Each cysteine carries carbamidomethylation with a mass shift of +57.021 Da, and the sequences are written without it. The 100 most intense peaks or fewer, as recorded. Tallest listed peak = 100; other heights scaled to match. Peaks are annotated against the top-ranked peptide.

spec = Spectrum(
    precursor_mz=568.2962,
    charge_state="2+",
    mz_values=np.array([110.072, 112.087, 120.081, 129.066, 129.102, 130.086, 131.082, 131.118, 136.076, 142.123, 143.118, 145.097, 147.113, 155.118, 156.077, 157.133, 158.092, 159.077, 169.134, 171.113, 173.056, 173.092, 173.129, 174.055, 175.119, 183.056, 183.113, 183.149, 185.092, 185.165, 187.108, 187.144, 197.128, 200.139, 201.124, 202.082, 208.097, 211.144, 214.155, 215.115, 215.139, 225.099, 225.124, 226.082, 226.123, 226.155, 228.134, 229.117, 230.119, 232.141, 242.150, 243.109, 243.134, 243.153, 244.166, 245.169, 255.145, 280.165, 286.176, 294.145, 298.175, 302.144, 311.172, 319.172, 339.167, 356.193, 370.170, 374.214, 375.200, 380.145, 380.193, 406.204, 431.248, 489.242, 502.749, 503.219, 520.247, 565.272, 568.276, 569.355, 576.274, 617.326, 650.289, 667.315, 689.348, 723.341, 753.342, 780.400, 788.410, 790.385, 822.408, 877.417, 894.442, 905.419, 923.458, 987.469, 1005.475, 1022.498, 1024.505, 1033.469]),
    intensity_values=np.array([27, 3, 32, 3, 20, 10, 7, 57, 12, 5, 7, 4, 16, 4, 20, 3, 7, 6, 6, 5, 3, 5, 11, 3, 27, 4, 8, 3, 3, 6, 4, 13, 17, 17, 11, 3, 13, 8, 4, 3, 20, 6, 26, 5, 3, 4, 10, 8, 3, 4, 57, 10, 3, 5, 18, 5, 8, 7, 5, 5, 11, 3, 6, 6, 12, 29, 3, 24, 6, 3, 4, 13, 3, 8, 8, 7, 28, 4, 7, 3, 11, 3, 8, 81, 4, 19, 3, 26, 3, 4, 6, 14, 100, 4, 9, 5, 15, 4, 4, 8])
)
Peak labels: 175.12 -> y1+ +R; 232.14 -> y2+ +G; 319.17 -> y3+ +S; 406.20 -> y4+ +S; 520.25 -> y5+ +N; 667.32 -> y6+ +F; 780.40 -> y7+ +I; 894.44 -> y8+ +N; 1022.50 -> y9+ +Q; 242.15 -> b2+ +LQ; 356.19 -> b3+ +N; 158.09 -> y1-NH3+; 215.12 -> y2-NH3+; 302.14 -> y3-NH3+; 503.22 -> y5-NH3+; 650.29 -> y6-NH3+; 877.42 -> y8-NH3+; 1005.48 -> y9-NH3+; 502.75 -> y9-H2O++; 225.12 -> b2-NH3+; 339.17 -> b3-NH3+; 214.16 -> a2+; 200.14 -> internal-NI-CO; 202.08 -> internal-NS; 228.13 -> internal-NI; 243.11 -> internal-QN; 375.20 -> internal-NIF; 489.24 -> internal-NIFN; 112.09 -> immonium R-NH3; 120.08 -> immonium F; 243.15 -> b2+ iso1
Putative IDs:
- LQNIFNSSGR: 99%
Modifications: none
Formula: C48H78N16O16
Error: -0.3 ppm
Intensity explained: 50%
Bond coverage: 9 of 9
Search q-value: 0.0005
Neutral mass: 1134.578 Da
Order taken from the database: none

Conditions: The study's record names Spodoptera frugiperda and Trichoplusia ni. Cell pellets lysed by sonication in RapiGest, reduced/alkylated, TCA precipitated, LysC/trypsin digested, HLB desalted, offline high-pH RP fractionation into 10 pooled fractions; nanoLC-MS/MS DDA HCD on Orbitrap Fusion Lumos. The digest was prepared with trypsin. Fragment m/z values are singly charged equivalents where a charge could be assigned, and as recorded otherwise.